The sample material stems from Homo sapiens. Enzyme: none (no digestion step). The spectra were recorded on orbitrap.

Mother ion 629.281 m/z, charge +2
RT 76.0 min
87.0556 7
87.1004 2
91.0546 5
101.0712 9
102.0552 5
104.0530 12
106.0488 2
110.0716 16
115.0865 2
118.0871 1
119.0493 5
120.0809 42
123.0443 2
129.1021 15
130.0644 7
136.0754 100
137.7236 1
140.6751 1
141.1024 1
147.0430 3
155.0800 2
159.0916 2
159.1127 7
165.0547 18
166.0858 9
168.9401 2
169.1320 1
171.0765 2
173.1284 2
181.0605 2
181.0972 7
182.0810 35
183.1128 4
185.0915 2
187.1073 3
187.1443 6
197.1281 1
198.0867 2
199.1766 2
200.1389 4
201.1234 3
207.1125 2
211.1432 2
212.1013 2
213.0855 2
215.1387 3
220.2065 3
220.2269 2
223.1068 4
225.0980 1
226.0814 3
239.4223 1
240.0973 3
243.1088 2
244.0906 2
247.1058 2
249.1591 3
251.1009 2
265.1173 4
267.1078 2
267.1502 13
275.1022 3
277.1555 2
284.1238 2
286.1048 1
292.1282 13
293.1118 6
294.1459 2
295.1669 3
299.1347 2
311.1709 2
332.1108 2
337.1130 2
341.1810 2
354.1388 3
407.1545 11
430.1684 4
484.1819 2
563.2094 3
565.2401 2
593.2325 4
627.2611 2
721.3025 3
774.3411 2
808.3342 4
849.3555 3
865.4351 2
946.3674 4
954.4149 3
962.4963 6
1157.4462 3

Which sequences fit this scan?
1. YQDWQQNLY (confident, 99%)

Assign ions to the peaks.
* 136.0754 = Imm-Y
* 182.0810 = y1
* 292.1282 = b2
* 407.1545 = b3
* 101.0712 = Imm-Q
* 87.0556 = Imm-N
* 593.2325 = b4
* 430.1684 = int. QDW
* 946.3674 = b7-NH3
* 721.3025 = b5
* 295.1669 = y2
* 275.1022 = b2-NH3
* 849.3555 = b6
* 565.2401 = a4
* 277.1555 = y2-H2O
* 159.0916 = Imm-W

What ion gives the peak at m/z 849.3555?
At m/z 849.3555: b6, corresponding to the first 6 residues (YQDWQQ), charge 1+.